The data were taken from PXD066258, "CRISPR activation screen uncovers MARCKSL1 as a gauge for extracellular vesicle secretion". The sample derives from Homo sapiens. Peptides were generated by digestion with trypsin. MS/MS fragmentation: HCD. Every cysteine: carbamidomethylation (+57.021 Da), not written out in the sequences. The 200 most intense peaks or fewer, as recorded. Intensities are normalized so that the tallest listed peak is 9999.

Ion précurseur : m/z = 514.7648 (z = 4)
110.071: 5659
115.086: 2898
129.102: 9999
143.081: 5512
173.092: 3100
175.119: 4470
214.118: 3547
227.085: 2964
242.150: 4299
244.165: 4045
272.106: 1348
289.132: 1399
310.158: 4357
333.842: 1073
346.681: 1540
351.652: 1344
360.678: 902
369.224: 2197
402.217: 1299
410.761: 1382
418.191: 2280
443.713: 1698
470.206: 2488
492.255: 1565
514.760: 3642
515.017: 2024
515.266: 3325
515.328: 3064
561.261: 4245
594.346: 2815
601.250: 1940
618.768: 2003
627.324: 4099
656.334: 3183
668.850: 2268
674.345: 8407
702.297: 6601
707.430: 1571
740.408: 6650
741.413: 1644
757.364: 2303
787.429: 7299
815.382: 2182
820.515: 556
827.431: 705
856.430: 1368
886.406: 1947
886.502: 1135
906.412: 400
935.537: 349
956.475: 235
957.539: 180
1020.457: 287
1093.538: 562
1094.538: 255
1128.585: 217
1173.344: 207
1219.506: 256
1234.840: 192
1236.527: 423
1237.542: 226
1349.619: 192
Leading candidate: K(bio)DLHDANTDLIGRHPK
P(correct): 40%
Fragment ions:
y2: 244.17
y5: 594.35
y6: 707.43
y7: 820.52
y7^2: 410.76
y8: 935.54
y12^2: 668.85
b2: 470.21
b4^2: 360.68
b5^2: 418.19
b6: 906.41
b7: 1020.46
b9: 1236.53
b9^2: 618.77
b10: 1349.62
y1-18: 129.10
b9-17: 1219.51
immonium H: 110.07